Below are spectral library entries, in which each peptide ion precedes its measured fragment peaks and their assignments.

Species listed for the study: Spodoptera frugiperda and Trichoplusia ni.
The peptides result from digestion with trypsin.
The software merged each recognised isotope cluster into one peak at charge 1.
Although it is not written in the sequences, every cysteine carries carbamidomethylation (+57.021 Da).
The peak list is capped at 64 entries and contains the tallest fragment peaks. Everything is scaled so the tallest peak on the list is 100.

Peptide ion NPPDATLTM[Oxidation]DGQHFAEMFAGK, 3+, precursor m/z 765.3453
  (110.072 37) = immonium H
  (120.081 39) = immonium F
  (125.071 50)
  (129.102 47) = y1-H2O
  (130.086 22) = y1-NH3
  (141.102 7)
  (147.113 35) = y1
  (153.066 21)
  (167.082 16)
  (184.108 100) = a2
  (185.092 20) = internal PD-CO
  (186.124 22) = y2-H2O
  (187.144 9) = internal TL-CO
  (195.076 17) = b2-NH3
  (196.061 12)
  (204.114 7)
  (204.134 84) = y2
  (212.103 31) = b2
  (213.087 49) = internal PD
  (215.139 8) = internal TL
  (250.119 25)
  (270.109 8) = internal DAT-H2O
  (275.171 65) = y3
  (284.125 43) = internal PDA
  (288.119 8) = internal DAT
  (291.145 8) = b3-H2O
  (292.128 9) = b3-NH3
  (310.138 10) = internal PPD
  (349.151 6)
  (365.145 19)
  (367.161 28)
  (385.172 18) = internal PDAT
  (422.240 32) = y4
  (464.216 7)
  (470.265 8)
  (480.249 10)
  (553.281 23) = y5
  (562.214 8)
  (682.322 17) = y6
  (753.358 31) = y7
  (900.424 38) = y8
  (1037.488 48) = y9
  (1222.566 31) = y11
  (1280.557 7)
  (1337.596 17) = y12
  (1420.630 14) = y13-CH4SO
  (1478.636 8)
  (1484.625 14) = y13
  (1512.643 7)
  (1521.680 28) = y14-CH4SO
  (1563.702 7)
  (1585.677 26) = y14
  (1627.704 17)
  (1634.756 11) = y15-CH4SO
  (1698.757 13) = y15
  (1735.804 10) = y16-CH4SO
  (1806.849 8) = y17-CH4SO
  (1870.840 10) = y17
  (1921.872 7) = y18-CH4SO
  (1985.874 8) = y18
  (2018.925 10) = y19-CH4SO
  (2082.921 17) = y19
  (2115.977 17) = y20-CH4SO
  (2179.972 15) = y20
Probability correct: 0.99

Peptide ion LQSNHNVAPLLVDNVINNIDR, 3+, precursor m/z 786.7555
  (110.072 11) = immonium H
  (115.087 7)
  (120.081 14)
  (129.102 13)
  (136.076 7)
  (147.113 10)
  (155.118 7)
  (164.071 7)
  (175.119 56) = y1
  (179.049 10)
  (183.113 9)
  (183.149 27) = internal PL-CO
  (185.165 10) = internal LV-CO
  (186.124 7)
  (200.139 30) = internal IN-CO
  (211.144 31) = internal PL
  (212.103 7)
  (213.160 10) = internal LV
  (215.139 20)
  (228.134 9) = internal IN
  (230.077 11) = internal DN
  (242.150 8) = b2
  (243.134 32)
  (290.146 11) = y2
  (324.228 19) = internal PLL
  (329.145 16) = internal VDN
  (424.203 7) = b8-NH3^2
  (517.274 13) = y4
  (614.289 9) = y5-NH3
  (623.290 10)
  (631.316 48) = y5
  (657.327 7)
  (694.325 18) = b6
  (728.362 11)
  (744.400 100) = y6
  (765.392 6)
  (765.398 13) = a7
  (793.395 27) = b7
  (793.401 8)
  (799.399 17)
  (836.437 13) = a8
  (843.468 17) = y7
  (847.405 14) = b8-NH3
  (864.432 97) = b8
  (890.448 7)
  (933.494 9) = a9
  (940.485 7) = y8-NH3
  (944.460 11) = b9-NH3
  (957.511 35) = y8
  (961.486 49) = b9
  (1013.493 9)
  (1017.549 7)
  (1046.574 20) = a10
  (1055.515 15) = y9-NH3
  (1072.537 49) = y9
  (1074.570 78) = b10
  (1116.620 7)
  (1153.565 23)
  (1171.609 34) = y10
  (1187.654 36) = b11
  (1217.548 7)
  (1267.659 7) = y11-NH3
  (1284.689 7) = y11
  (1286.722 7) = b12
Probability correct: 0.99